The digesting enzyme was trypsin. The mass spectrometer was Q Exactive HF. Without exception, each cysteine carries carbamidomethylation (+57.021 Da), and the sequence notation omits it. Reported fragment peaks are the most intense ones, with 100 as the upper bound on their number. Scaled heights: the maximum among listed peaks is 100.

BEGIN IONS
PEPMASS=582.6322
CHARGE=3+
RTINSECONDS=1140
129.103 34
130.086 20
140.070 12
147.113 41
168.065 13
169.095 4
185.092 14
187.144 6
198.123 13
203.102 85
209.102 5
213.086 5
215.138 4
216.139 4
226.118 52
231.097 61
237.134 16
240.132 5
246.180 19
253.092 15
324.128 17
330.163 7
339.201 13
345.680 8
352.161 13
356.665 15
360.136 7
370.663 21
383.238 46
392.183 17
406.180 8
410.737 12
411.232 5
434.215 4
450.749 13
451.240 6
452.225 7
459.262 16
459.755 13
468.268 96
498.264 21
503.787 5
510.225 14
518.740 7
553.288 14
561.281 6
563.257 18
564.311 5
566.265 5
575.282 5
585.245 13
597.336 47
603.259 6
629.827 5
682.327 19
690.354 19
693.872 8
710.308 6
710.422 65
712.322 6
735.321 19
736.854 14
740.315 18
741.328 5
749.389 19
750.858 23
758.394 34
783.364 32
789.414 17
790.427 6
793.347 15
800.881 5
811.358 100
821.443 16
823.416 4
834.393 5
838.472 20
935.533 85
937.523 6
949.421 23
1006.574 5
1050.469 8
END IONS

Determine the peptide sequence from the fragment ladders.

A precursor at m/z 582.6322 with charge 3+ means a neutral mass of 1744.875 Da.

The y ladder begins at 19.018 (water plus a proton) and is read from the C-terminus:
y1 147.113: +128.095 = K
y2 246.180: +99.067 = V
y3 383.238: +137.058 = H
y4 498.264: +115.026 = D
y5 597.336: +99.072 = V
y6 710.422: +113.086 = L/I
y7 838.472: +128.050 = Q
y8 935.533: +97.061 = P
y9 1006.574: +71.041 = A
From the end of the y ladder to the whole peptide (MH+): 739.31 = a gap, left open

b series, reading in from the N-terminus, initial value a proton (1.007):
b2 231.097: +230.090 = a gap (could be E + T, or M + V, in either order)
b3 360.136: +129.039 = E
b5 603.259: +243.123 = a gap (could be D + K, or R + S, in either order)
b6 740.315: +137.056 = H
b7 811.358: +71.043 = A

Sequence with mass gaps: [gap 230.090]E[gap 243.123]HAPQLVDHVK. L is written for L/I.

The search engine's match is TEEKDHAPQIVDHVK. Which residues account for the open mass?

The gap of 230.090 is TE, calculated 230.090.
The gap of 243.123 is KD, calculated 243.122.
Total: 1744.874 Da calculated, 1744.875 Da from the precursor.

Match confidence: 99%
Explained peaks: y1 147.113, y2 246.180, y3 383.238, y4 498.264, y5 597.336, y6 710.422, y7 838.472, y8 935.533, y8++ 468.268, y9 1006.574, y9++ 503.787, y11++ 629.827, y12++ 693.872, y13++ 758.394, b2 231.097, b3 360.136, b5 603.259, b6 740.315, b6++ 370.663, b7 811.358, b7++ 406.180, b9++ 518.740, b10++ 575.282, b12++ 682.327, b13++ 750.858, y1-H2O 129.103, y1-NH3 130.086, y7-NH3 821.443, y7-H2O++ 410.737, y7-NH3++ 411.232, y8-H2O++ 459.262, y8-NH3++ 459.755, y13-H2O++ 749.389, b2-H2O 213.086, b5-H2O 585.245, b7-H2O 793.347, b9-NH3++ 510.225, b10-H2O++ 566.265, a2 203.102, a6 712.322, a7 783.364, AP internal 169.095, PQ-CO internal 198.123, HA internal 209.102, PQ internal 226.118, HV internal 237.134, DH internal 253.092, DHA internal 324.128, PQI internal 339.201, VDH internal 352.161, HAPQ internal 434.215, KDHA internal 452.225, PQIVDH internal 690.354